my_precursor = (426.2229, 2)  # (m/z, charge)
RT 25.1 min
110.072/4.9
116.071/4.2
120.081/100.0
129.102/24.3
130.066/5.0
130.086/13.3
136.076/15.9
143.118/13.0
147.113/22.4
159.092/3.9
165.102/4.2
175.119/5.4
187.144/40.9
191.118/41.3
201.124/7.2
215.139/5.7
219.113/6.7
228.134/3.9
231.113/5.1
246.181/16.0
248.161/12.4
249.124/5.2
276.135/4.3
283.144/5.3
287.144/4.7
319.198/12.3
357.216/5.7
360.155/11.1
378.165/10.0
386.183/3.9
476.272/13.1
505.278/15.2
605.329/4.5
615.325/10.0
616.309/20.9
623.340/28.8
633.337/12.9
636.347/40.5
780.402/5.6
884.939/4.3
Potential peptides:
1. AFQWATK (confidence 0.99)
PTMs: none
Formula: C41H58N10O10
Error: -2.9 ppm
Share of listed intensity explained: 54%
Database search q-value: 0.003
Precursor neutral mass: 850.431 Da
Peak identities: 120.081: imm(F) | 129.102: y1-H2O | 130.086: y1-NH3 | 147.113: y1 | 159.092: imm(W) | 191.118: a2 | 219.113: b2 | 248.161: y2 | 276.135: internal FQ | 319.198: y3 | 386.183: internal QWA | 505.278: y4 | 615.325: y5-H2O | 616.309: y5-NH3 | 633.337: y5 | 780.402: y6

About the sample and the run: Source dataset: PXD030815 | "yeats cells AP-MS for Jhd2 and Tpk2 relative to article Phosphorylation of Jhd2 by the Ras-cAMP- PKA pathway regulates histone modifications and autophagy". Organism(s): Saccharomyces cerevisiae. Yeast grown in YPD to OD600 1.0; bead-beater lysis; anti-FLAG or IgG bead pull-down of tagged bait; on-bead reduction, alkylation, trypsin digestion; C18 desalting; nanoLC (PepMap C18, 70 min gradient) on Q Exactive HF, DDA; Proteome Discoverer search with phosphosites. Digestion of the proteins employed trypsin. Instrument = Q Exactive HF; fragmentation = HCD.